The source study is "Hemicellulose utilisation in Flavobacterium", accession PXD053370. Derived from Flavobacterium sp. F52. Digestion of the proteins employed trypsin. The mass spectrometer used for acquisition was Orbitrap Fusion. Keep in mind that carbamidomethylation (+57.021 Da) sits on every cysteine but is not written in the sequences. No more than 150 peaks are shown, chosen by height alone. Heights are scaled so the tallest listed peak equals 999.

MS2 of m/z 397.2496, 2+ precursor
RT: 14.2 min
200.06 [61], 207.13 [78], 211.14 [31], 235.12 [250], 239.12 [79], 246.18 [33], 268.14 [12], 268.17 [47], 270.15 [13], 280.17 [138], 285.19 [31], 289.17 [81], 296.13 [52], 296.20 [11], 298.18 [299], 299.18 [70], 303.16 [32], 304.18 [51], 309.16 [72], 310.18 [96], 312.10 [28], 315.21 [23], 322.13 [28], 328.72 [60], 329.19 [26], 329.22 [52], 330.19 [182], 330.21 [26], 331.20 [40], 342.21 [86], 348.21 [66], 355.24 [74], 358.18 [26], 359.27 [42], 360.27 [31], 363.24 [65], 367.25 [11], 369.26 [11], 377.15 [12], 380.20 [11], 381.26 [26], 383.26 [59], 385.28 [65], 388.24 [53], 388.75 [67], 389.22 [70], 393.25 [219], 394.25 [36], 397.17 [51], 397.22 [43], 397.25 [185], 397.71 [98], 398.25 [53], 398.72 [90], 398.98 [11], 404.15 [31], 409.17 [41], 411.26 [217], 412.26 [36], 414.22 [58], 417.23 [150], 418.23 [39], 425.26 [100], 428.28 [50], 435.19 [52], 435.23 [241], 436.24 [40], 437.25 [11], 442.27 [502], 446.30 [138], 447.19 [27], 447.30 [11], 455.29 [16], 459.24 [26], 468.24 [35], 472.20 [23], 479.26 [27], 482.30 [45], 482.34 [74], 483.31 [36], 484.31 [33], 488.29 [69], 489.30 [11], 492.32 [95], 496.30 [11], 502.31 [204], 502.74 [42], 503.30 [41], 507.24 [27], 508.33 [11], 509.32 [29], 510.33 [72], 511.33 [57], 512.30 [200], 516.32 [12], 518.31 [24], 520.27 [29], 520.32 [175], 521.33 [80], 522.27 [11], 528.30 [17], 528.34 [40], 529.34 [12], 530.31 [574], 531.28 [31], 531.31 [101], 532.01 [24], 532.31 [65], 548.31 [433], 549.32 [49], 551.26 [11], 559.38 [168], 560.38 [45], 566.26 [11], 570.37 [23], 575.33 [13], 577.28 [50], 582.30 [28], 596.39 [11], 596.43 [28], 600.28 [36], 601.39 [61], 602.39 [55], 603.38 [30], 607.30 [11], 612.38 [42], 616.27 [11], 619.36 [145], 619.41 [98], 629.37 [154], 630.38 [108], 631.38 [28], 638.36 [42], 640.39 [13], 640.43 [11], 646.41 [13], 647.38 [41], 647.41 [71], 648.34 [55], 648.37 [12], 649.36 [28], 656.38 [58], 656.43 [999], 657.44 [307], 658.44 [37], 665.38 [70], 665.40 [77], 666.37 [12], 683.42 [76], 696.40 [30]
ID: HPISIVK, highly likely / HPISLVK, less likely
These differ only by I and L, which have the same mass.
Mods: none
Molecular formula: C37H64N10O9
Explained intensity: 47%
Backbone bonds with an ion: 6 of 6
Precursor neutral mass: 792.485 Da
Ion assignments (top candidate): a2 at 207.13, b2 at 235.12, y2 at 246.18, int PIS at 298.18, int PIS 13C at 299.18, y6++ at 328.72, y6++ 13C at 329.22, b3-H2O at 330.19, b3 at 348.21, parent-H2O++ at 388.24, parent++ at 397.25, b4-H2O at 417.23, b4-H2O 13C at 418.23, y4-H2O at 428.28, b4 at 435.23, y4 at 446.30, int PISIV at 510.33, a5 at 520.32, a5 13C at 521.33, b5-H2O at 530.31, b5-H2O 13C at 531.31, b5-H2O 13C2 at 532.31, b5 at 548.31, b5 13C at 549.32, y5 at 559.38, b6-H2O at 629.37, b6-H2O 13C at 630.38, b6-H2O 13C2 at 631.38, b6 at 647.38, y6 at 656.43, y6 13C at 657.44, y6 13C2 at 658.44